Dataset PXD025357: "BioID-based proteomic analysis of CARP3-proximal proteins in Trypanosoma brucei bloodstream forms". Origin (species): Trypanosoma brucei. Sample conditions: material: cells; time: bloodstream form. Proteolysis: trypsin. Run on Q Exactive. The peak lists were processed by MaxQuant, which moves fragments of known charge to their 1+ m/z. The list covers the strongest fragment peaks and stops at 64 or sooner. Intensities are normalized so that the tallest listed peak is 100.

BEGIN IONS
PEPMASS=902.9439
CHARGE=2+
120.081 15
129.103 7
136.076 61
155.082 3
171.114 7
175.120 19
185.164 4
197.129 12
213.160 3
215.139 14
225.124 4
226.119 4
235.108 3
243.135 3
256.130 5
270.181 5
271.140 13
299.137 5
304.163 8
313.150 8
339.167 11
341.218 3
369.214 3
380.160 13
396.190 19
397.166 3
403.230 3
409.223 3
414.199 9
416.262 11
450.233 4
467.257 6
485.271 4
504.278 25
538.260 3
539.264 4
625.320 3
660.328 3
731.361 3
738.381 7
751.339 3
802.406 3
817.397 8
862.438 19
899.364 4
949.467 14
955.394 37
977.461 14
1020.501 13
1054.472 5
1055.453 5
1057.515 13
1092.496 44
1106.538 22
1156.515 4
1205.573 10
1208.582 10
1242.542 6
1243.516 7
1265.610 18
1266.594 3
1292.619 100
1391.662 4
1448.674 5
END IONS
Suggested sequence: ELNGVSIDDC(+71.04)AITVER (more likely than not, 70%)
Fragment ions:
* 175.120 = y1
* 215.139 = a2
* 225.124 = b2-H2O
* 243.135 = b2
* 271.140 = int(NGV)
* 304.163 = y2
* 339.167 = b3-H2O
* 396.190 = b4-H2O
* 397.166 = b4-NH3
* 403.230 = y3
* 414.199 = b4
* 504.278 = y4
* 862.438 = y7
* 977.461 = y8
* 1092.496 = y9
* 1205.573 = y10
* 1292.619 = y11
* 1391.662 = y12